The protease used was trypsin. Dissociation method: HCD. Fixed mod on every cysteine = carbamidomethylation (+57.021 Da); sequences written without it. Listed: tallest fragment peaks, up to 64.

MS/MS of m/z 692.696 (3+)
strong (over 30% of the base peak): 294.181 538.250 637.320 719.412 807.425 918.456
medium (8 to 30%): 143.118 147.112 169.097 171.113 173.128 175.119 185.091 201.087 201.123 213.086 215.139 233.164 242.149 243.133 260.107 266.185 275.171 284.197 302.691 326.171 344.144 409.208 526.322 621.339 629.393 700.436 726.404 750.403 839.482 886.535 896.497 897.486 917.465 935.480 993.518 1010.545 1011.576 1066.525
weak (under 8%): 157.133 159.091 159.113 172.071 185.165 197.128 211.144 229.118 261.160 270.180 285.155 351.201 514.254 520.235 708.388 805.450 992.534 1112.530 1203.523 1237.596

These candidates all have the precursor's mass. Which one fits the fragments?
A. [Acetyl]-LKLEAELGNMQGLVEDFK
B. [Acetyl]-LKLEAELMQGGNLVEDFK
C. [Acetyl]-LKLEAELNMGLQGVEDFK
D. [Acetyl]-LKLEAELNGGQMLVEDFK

A, which is [Acetyl]-LKLEAELGNMQGLVEDFK. Matched b and y ions by option: 15 for A, 11 for B, 11 for C and 13 for D.

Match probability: 0.99
Interpreted peaks: y1 147.112, y2 294.181, y3 409.208, y4 538.250, y5 637.320, y6 750.403, y7 807.425, y8 935.480, y9 1066.525, y11 1237.596, b2 284.197, b4 526.322, b6 726.404, b7 839.482, b9 1010.545, y4-H2O 520.235, y8-H2O 917.465, y8-NH3 918.456, b2-H2O 266.185, b6-H2O 708.388, b9-H2O 992.534, b9-NH3 993.518, int LG-CO 143.118, int LG 171.113, int GN 172.071, int EA 201.087, int VE-CO 201.123, int LE-CO 215.139, int VE 229.118, int LE 243.133, int MQ 260.107, int GLV 270.180, int LGN 285.155, int VED 344.144